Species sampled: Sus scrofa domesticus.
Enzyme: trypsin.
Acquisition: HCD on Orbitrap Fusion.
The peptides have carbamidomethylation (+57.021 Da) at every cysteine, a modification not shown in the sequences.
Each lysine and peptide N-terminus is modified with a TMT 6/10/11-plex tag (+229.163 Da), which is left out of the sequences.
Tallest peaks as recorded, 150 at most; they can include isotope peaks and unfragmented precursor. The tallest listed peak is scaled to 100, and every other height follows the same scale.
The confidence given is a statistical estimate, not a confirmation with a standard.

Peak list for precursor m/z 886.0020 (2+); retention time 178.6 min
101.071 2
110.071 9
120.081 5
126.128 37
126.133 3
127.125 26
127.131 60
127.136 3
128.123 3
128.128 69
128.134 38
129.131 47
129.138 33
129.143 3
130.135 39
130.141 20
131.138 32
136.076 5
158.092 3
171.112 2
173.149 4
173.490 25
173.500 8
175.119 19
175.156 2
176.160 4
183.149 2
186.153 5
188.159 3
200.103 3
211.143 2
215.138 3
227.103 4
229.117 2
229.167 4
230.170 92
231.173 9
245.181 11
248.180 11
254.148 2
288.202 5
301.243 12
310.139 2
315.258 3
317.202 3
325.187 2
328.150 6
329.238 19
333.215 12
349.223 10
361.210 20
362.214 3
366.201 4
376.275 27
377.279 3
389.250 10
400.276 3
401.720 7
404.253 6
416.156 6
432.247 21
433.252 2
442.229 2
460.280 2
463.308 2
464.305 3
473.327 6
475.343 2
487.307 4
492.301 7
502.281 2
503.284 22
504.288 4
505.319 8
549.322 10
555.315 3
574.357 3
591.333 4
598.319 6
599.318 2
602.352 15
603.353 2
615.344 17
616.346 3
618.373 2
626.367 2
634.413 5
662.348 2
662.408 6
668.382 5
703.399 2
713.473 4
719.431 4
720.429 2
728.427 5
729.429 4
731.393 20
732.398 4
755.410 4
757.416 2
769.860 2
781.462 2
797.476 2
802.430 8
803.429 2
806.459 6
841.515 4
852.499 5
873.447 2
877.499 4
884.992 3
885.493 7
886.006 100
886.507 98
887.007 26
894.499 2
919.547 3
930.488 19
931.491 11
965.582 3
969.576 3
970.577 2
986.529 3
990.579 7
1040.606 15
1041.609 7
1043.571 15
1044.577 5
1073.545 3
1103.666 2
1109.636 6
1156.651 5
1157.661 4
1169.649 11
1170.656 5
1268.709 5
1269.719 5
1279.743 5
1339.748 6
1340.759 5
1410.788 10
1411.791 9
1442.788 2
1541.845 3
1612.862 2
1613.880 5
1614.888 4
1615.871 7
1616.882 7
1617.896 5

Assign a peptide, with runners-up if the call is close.
MAAVEAQLLPETLR
Match confidence: 99%

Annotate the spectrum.
175.119 → y1
288.202 → y2
389.250 → y3
615.344 → y5
728.427 → y6
841.515 → y7
969.576 → y8
1040.606 → y9
1169.649 → y10
1268.709 → y11
1339.748 → y12
1410.788 → y13
361.210 → b1
432.247 → b2
503.284 → b3
602.352 → b4
731.393 → b5
802.430 → b6
930.488 → b7
1043.571 → b8
1156.651 → b9
158.092 → y1-NH3
598.319 → y5-NH3
333.215 → a1
404.253 → a2
574.357 → a4
703.399 → a5
886.006 → p²⁺
310.139 → int(PET-H2O)
328.150 → int(PET)
442.229 → int(EAQL)
101.071 → immonium Q
230.170 → whole tag
126.128 → reporter ion
126.133 → reporter ion
127.125 → reporter ion
127.131 → reporter ion
127.136 → reporter ion
128.123 → reporter ion
128.128 → reporter ion
128.134 → reporter ion
129.131 → reporter ion
129.138 → reporter ion
129.143 → reporter ion
130.135 → reporter ion
130.141 → reporter ion
131.138 → reporter ion
231.173 → whole tag 13C
362.214 → b1 13C
433.252 → b2 13C
504.288 → b3 13C
599.318 → y5-NH3 13C
603.353 → b4 13C
616.346 → y5 13C
729.429 → y6 13C
732.398 → b5 13C
803.429 → b6 13C
886.507 → p²⁺ 13C
887.007 → p²⁺ 13C2
931.491 → b7 13C
970.577 → y8 13C
1041.609 → y9 13C
1044.577 → b8 13C
1157.661 → b9 13C
1170.656 → y10 13C
1269.719 → y11 13C
1340.759 → y12 13C
1411.791 → y13 13C

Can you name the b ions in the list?
b1, b2, b3, b4, b5, b6, b7, b8 and b9.